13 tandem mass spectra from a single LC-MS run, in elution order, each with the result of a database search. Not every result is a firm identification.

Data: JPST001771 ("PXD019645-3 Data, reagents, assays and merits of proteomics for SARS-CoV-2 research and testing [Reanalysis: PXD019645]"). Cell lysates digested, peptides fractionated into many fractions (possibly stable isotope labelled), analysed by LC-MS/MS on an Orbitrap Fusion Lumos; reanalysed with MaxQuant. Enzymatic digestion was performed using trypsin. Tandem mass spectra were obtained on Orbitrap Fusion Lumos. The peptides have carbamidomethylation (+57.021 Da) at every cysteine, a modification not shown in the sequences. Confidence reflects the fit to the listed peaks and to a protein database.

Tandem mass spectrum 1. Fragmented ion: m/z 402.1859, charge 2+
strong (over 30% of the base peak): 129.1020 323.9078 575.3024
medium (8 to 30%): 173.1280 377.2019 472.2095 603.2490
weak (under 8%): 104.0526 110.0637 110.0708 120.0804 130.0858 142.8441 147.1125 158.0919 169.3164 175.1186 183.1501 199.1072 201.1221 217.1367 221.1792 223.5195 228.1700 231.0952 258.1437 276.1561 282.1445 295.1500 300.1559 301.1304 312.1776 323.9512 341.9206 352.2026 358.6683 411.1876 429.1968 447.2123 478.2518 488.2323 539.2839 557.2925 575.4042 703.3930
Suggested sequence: no reliable match
Observed mass: 802.357 Da

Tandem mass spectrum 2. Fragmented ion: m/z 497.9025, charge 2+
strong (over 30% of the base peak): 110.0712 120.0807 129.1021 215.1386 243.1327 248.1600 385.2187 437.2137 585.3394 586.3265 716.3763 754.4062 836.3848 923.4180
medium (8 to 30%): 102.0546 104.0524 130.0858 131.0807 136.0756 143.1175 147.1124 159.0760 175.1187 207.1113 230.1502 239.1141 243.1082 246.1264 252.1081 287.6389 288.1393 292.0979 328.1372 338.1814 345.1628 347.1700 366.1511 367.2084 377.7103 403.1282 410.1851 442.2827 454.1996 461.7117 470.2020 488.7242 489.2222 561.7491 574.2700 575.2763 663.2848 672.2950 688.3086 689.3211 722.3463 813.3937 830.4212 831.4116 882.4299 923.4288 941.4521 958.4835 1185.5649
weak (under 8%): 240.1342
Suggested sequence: not identified
Observed mass: 993.790 Da

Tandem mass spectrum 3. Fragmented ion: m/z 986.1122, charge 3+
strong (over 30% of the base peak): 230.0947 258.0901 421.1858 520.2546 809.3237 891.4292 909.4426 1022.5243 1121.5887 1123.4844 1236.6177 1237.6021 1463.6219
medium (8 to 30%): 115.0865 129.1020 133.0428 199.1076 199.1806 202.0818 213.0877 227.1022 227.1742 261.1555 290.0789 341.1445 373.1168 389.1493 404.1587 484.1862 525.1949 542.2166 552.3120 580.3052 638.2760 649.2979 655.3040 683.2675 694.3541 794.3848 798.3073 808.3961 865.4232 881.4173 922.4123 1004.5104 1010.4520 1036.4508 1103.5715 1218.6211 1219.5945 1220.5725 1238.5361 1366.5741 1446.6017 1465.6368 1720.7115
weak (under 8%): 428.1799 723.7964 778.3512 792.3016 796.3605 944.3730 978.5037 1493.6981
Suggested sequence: ILESHNNTLVDPCPENSNICEVCNK
Est. probability: 99%
Formula: C120H194N36O45S3
Calculated monoisotopic mass: 2955.3161 Da
Explained intensity: 85%
Cleavages seen: 18 of 24
Observed mass: 2955.315 Da
Ion assignments: y_1-H2O (129.1020), immonium C(cam) (133.0428), int. PE-CO (199.1076), a_2 (199.1806), int. NS (202.0818), int. DP (213.0877), int. PE (227.1022), b_2 (227.1742), int. PC-CO (230.0947), int. PC (258.0901), y_2 (261.1555), int. CE (290.0789), int. PEN (341.1445), int. DPC (373.1168), int. CEV (389.1493), y_3-NH3 (404.1587), y_3 (421.1858), int. PENS (428.1799), int. PCPE (484.1862), y_4 (520.2546), int. PENSN (542.2166), a_5 (552.3120), b_5 (580.3052), y_5 (649.2979), int. PENSNI (655.3040), b_6 (694.3541), y_12-NH3²⁺ (723.7964), y_6-NH3 (792.3016), b_7 (808.3961), y_6 (809.3237), b_8-H2O (891.4292), b_8 (909.4426), y_7 (922.4123), b_9-H2O (1004.5104), b_9 (1022.5243), y_8 (1036.4508), b_10-H2O (1103.5715), b_10 (1121.5887), y_9 (1123.4844), b_11-H2O (1218.6211), b_11-NH3 (1219.5945), b_11 (1236.6177), y_11 (1366.5741), y_12-NH3 (1446.6017), y_12 (1463.6219), b_13 (1493.6981), y_14 (1720.7115)

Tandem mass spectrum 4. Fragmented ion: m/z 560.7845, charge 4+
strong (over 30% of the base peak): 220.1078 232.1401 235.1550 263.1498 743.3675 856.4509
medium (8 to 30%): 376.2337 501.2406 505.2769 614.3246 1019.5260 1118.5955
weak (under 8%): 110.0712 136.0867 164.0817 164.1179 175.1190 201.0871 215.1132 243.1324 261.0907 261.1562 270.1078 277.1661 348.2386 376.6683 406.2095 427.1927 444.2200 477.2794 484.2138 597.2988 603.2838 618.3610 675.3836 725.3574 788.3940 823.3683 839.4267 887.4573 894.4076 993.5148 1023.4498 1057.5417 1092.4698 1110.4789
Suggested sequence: LRDHDDAAESLIEQTTALNK
Est. probability: 90%
Formula: C93H154N28O36
Calculated monoisotopic mass: 2239.1081 Da
Explained intensity: 5%
Cleavages seen: 6 of 19
Observed mass: 2239.109 Da
Ion assignments: immonium H (110.0712), y_2 (261.1562), b_6²⁺ (376.6683), b_11-H2O²⁺ (603.2838), b_7 (823.3683), b_8 (894.4076), b_9 (1023.4498), b_10-H2O (1092.4698), b_10 (1110.4789)

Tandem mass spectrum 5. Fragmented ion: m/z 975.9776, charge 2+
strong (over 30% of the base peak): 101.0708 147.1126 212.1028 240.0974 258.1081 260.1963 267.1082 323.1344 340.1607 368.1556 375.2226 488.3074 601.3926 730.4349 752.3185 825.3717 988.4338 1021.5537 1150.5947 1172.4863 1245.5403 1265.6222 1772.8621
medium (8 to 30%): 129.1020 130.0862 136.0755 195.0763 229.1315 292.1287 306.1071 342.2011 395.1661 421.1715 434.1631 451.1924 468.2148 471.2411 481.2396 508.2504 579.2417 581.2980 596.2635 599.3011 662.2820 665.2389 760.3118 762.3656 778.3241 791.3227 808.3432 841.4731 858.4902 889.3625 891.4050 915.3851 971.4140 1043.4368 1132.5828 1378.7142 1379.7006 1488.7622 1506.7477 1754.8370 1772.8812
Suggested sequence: no confident match
Observed mass: 1949.941 Da

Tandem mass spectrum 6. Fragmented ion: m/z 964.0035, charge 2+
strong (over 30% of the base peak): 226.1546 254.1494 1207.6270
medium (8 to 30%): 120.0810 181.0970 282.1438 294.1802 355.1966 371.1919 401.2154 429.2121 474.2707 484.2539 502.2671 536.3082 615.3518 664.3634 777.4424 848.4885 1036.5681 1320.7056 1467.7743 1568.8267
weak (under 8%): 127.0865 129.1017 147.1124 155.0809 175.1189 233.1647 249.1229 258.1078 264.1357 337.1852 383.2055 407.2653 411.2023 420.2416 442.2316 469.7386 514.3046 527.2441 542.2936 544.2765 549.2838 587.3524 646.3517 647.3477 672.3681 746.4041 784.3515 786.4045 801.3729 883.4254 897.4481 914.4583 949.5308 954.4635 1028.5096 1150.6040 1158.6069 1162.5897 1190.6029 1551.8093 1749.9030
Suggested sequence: no peptide assigned
Observed mass: 1925.992 Da

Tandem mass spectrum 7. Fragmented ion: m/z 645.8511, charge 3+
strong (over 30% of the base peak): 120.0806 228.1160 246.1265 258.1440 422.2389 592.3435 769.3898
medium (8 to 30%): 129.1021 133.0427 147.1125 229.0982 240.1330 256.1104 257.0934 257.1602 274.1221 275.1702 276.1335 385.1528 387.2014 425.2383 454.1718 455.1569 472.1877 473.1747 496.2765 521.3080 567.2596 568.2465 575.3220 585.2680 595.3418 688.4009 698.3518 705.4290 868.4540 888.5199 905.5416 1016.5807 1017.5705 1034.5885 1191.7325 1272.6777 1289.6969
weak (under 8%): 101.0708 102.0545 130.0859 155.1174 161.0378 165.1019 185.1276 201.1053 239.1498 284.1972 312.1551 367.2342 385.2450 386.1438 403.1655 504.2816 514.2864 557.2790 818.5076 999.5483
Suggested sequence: unidentified
Observed mass: 1934.531 Da

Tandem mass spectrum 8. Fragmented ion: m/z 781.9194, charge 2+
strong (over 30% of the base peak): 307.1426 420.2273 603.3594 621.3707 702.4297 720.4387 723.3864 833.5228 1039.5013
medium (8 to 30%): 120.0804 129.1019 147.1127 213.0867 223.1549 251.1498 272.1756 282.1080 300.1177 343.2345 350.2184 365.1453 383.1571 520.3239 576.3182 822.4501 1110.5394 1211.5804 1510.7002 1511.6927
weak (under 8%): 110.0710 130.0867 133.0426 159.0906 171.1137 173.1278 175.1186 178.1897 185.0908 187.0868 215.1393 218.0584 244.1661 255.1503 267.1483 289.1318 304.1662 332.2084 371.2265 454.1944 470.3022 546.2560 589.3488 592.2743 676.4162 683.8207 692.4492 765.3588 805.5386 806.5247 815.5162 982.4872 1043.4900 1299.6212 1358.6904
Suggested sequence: unknown
Observed mass: 1561.824 Da

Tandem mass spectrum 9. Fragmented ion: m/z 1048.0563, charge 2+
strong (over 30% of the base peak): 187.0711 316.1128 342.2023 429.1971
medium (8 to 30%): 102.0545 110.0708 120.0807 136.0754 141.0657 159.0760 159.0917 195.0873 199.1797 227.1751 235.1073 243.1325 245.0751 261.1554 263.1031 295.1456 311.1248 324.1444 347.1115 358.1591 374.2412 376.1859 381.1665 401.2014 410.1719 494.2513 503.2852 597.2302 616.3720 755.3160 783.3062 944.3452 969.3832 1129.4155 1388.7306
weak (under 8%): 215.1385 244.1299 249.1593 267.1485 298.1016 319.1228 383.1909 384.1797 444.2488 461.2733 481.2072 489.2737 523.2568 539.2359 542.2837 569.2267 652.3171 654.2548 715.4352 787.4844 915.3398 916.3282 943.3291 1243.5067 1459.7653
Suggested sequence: unassigned
Observed mass: 2094.098 Da

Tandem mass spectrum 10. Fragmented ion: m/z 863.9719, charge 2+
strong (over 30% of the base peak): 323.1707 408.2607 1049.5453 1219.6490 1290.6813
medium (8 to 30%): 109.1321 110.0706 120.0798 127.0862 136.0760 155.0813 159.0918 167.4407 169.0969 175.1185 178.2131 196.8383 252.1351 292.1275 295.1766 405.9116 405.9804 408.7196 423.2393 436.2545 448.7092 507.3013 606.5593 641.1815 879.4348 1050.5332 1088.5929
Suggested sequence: no peptide assigned
Observed mass: 1725.929 Da

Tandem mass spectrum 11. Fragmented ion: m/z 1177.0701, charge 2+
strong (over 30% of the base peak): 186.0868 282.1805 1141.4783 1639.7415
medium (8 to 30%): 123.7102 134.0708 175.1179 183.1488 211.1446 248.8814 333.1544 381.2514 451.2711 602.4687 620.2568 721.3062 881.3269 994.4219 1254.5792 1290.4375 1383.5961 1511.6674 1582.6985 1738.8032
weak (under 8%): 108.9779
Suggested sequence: no reliable match
Observed mass: 2352.126 Da

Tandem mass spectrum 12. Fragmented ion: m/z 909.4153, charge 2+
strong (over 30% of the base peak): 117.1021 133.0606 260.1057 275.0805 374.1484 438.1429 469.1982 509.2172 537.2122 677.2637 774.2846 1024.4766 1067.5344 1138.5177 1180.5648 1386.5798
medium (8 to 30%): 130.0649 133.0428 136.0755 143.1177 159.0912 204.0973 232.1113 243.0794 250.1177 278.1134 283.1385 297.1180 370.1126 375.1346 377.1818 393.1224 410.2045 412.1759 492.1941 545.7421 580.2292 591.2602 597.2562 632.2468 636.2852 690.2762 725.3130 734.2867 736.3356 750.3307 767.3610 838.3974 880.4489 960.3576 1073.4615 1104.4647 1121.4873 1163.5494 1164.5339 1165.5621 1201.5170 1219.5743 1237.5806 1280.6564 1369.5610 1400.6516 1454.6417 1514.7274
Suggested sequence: no reliable match
Observed mass: 1816.816 Da

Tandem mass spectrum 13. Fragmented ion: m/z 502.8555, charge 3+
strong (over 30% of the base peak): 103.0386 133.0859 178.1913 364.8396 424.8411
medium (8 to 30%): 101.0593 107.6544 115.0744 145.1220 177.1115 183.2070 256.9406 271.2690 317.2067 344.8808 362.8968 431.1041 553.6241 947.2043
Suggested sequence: no confident match
Observed mass: 1505.545 Da